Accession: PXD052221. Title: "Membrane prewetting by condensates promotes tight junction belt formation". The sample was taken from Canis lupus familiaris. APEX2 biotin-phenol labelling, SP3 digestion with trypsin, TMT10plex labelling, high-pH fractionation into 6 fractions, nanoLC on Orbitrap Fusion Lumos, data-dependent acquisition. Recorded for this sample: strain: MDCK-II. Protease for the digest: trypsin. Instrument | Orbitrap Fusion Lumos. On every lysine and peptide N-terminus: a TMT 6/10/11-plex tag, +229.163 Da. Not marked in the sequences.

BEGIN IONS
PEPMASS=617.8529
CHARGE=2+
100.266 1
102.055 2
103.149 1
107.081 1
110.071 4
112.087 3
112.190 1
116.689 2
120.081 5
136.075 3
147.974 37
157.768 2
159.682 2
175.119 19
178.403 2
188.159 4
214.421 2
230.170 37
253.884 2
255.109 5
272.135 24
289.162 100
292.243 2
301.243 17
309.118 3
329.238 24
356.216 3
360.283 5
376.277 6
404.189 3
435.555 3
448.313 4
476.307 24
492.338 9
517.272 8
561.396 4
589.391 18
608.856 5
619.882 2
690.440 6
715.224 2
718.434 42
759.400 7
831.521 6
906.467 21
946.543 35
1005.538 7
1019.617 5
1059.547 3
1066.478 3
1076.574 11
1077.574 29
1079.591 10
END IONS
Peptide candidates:
- VFLEIDNR, probability 0.99
Modified residues: only the fixed ones
Calculated monoisotopic mass: 1233.6920 Da
Matched intensity: 70%
Bonds covered: 7 of 7
Measured neutral mass: 1233.691 Da
Order not shown by the fragments: none
Matched peaks:
289.162: y_2
718.434: b_4
230.170: intact tag
946.543: b_6
476.307: b_2
329.238: b_1
272.135: y_2-NH3
906.467: y_7
175.119: y_1
589.391: b_3
301.243: a_1
517.272: y_4
759.400: y_6
690.440: a_4
831.521: b_5
120.081: Imm-F
561.396: a_3
448.313: a_2
404.189: y_3
112.087: Imm-R-NH3
356.216: internal-LEI
102.055: Imm-E